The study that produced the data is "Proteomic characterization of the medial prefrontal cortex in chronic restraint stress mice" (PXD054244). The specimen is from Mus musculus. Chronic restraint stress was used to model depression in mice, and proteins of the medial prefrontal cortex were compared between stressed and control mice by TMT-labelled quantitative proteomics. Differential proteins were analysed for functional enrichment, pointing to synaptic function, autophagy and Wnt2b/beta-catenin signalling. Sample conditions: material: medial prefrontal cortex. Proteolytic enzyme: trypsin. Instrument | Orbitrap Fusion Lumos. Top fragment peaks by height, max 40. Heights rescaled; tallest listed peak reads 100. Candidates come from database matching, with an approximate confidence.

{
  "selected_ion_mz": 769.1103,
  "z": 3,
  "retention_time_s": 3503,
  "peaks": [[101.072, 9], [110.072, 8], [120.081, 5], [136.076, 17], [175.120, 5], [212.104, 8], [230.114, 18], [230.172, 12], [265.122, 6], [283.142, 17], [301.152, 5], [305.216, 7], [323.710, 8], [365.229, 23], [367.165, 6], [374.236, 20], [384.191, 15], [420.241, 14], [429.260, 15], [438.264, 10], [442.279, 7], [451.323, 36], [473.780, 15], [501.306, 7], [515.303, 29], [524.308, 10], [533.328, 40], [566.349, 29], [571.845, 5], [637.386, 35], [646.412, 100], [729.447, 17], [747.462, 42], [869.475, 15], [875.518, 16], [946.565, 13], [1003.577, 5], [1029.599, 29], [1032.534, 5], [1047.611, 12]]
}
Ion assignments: {"y1": 451.32, "y2": 566.35, "y3": 637.39, "y5": 869.48, "y6": 1032.53, "b1": 420.24, "b2": 533.33, "b3": 646.41, "b4": 747.46, "b5": 875.52, "b6": 946.57, "b7": 1047.61, "b4-H2O": 729.45, "b7-H2O": 1029.60, "int. TQ-H2O": 212.10, "int. TQ": 230.11, "int. YT": 265.12, "int. TQA-H2O": 283.14, "int. TQA": 301.15, "imm. Q": 101.07, "imm. Y": 136.08, "cleaved tag": 305.22}
Best hit: (tmtpro)-DLITQATLLYTMADK(tmtpro)
Match confidence: 0.99
Lower-ranked matches: none
Modifications: a TMTpro tag on the N-terminus and a TMTpro tag on K15
Elemental formula: C91[13C]14H175N19[15N]4O31S
Precursor error: +8.4 ppm
Explained intensity: 71%
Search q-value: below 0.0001
Source protein: RNA polymerase-associated protein CTR9 homolog (Ctr9, Q62018)
Protein positions: 108-122
Taxon: Mus musculus
Residues the ladder does not order: T11-M12